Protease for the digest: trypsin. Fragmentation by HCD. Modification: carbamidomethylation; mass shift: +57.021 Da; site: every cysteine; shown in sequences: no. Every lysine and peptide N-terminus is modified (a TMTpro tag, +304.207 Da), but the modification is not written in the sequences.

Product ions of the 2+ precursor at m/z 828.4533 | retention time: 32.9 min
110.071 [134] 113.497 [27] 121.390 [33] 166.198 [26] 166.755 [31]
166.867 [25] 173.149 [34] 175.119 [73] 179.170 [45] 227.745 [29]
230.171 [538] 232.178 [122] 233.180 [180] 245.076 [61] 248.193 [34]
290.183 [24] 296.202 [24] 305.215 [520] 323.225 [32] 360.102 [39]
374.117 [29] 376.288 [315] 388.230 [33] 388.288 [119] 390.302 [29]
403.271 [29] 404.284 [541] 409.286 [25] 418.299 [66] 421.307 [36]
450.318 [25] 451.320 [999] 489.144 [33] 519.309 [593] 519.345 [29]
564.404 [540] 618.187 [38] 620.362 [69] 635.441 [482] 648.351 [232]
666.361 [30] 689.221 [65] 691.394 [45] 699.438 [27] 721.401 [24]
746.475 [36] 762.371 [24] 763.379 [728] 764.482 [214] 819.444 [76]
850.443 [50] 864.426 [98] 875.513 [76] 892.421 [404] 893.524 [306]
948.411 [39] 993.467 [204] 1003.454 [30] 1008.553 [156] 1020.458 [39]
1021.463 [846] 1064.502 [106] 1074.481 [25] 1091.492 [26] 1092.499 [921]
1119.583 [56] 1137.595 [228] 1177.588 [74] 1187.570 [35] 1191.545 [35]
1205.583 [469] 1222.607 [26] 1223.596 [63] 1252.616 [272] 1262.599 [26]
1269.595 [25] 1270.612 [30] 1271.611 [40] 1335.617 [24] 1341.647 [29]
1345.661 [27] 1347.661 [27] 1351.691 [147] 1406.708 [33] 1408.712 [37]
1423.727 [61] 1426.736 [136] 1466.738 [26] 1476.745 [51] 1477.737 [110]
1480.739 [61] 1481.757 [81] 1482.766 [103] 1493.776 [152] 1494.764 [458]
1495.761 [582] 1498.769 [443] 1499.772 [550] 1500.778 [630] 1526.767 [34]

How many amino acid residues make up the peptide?
The peptide is 9 residues long.

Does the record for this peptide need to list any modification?
No reportable modification.

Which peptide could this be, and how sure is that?
- VDEDEEALK (99%)

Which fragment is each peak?
245.076  DE internal
305.215  cleaved tag
360.102  DED internal
374.117  EDE internal
376.288  a1
404.284  b1
451.320  y1
489.144  DEDE internal
519.309  b2
564.404  y2
620.362  a3
635.441  y3
648.351  b3
746.475  y4-H2O
763.379  b4
764.482  y4
819.444  precursor-H2O++
864.426  a5
875.513  y5-H2O
892.421  b5
893.524  y5
993.467  a6
1003.454  b6-H2O
1008.553  y6
1021.463  b6
1064.502  a7
1074.481  b7-H2O
1092.499  b7
1119.583  y7-H2O
1137.595  y7
1177.588  a8
1187.570  b8-H2O
1205.583  b8
1252.616  y8

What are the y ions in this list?
y1, y2, y3, y4, y5, y6, y7 and y8.

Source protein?
Charged multivesicular body protein 4a (CHMP4A, Q9BY43), residues 207 to 215.

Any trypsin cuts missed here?
Zero missed sites.